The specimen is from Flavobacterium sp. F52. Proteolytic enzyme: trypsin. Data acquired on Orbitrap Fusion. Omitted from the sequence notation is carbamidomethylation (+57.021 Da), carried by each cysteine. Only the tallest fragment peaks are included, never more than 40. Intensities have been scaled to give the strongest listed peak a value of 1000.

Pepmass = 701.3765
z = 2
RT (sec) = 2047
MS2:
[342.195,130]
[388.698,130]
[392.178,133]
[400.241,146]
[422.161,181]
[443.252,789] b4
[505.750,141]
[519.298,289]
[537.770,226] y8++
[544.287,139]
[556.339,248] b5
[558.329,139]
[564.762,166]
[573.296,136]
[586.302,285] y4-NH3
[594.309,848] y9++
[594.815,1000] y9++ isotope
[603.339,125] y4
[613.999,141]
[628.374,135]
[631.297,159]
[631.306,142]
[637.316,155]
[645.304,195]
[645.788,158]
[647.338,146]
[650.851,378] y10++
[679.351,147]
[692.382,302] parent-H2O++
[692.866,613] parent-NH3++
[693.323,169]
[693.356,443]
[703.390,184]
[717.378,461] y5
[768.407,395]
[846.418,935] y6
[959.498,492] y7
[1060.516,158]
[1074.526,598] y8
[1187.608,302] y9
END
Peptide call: TLLDLENWNRK
Confidence: 99%
Close rivals: nothing close
Molecular formula: C62H100N18O19
Share of listed intensity explained: 63%
Backbone bonds with an ion: 7 of 10
Residues whose order the peaks leave open: W8-K11